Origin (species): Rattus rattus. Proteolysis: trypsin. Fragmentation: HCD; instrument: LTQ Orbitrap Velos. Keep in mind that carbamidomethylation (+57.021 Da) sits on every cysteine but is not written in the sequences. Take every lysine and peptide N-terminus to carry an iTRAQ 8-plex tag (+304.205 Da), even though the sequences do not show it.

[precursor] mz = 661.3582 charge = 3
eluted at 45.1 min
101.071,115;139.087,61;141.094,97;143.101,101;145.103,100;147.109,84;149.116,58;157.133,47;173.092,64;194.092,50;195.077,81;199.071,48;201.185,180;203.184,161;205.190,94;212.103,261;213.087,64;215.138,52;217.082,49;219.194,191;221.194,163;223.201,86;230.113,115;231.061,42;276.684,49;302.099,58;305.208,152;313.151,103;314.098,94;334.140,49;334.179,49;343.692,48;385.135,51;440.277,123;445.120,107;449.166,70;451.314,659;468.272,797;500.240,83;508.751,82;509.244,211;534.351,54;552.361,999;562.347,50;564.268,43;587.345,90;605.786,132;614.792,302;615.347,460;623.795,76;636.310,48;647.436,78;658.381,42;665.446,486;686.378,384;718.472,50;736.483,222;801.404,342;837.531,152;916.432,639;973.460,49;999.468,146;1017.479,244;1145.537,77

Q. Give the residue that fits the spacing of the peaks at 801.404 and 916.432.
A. The spacing of 115.028 matches aspartate (D), whose residue mass is 115.027.

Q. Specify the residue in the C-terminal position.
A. K, lysine.

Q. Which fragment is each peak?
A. y(1) at 451.314 | y(2) at 552.361 | y(2)(2+) at 276.684 | y(3) at 665.446 | y(4) at 736.483 | y(5) at 837.531 | b(1) at 468.272 | b(2) at 615.347 | b(3) at 686.378 | b(4) at 801.404 | b(5) at 916.432 | b(6) at 1017.479 | b(7) at 1145.537 | y(2)-H2O at 534.351 | y(3)-H2O at 647.436 | y(4)-H2O at 718.472 | b(6)-H2O at 999.468 | a(1) at 440.277 | a(2) at 587.345 | a(3) at 658.381 | internal TA at 173.092 | internal DT-H2O at 199.071 | internal TQ-H2O at 212.103 | internal LT at 215.138 | internal DT at 217.082 | internal TQ at 230.113 | internal DD at 231.061 | internal ADD at 302.099 | internal FAD at 334.140 | internal FADD at 449.166 | Q immonium at 101.071 | intact tag at 305.208

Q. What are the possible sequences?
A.
- YFADDTQTALTK (99%)

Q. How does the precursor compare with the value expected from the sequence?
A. Computed m/z 661.3612, giving -4.5 ppm error.

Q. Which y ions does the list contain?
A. y1, y2, y3, y4 and y5.

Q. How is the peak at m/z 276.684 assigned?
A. m/z 276.684 is y(2)(2+): the last 2 residues (TK), charge 2+.

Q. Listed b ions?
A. b1, b2, b3, b4, b5, b6 and b7.